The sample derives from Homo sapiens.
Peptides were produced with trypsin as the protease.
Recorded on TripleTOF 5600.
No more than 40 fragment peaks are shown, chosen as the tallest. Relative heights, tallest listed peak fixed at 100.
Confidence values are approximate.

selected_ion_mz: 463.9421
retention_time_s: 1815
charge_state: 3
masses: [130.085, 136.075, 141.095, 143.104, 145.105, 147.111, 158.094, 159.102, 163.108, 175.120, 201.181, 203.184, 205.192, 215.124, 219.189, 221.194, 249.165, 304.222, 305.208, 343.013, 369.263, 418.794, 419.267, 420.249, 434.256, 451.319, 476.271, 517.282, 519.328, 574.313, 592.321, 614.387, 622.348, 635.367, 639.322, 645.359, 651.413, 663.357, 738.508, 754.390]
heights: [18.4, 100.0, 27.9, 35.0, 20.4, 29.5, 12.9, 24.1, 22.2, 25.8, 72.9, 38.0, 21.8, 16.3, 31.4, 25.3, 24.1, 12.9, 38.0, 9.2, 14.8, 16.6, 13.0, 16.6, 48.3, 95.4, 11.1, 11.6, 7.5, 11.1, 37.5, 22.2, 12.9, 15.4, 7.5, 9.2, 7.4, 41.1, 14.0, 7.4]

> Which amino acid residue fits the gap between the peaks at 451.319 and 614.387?
The two peaks differ by 163.068; this matches tyrosine (Y), residue mass 163.063.

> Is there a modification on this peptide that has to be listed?
Yes, it carries an iTRAQ 8-plex tag on the N-terminus and an iTRAQ 8-plex tag on K7.

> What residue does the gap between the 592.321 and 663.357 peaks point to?
The gap is 71.036, which matches alanine (A), residue mass 71.037.

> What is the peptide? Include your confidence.
(+304.21)-ETGALYK(+304.21) 98%

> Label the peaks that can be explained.
136.075: imm Y, 451.319: y(1), 434.256: b(1), 663.357: b(4), 592.321: b(3), 614.387: y(2), 635.367: a(4), 517.282: b(2)-H2O, 574.313: b(3)-H2O, 645.359: b(4)-H2O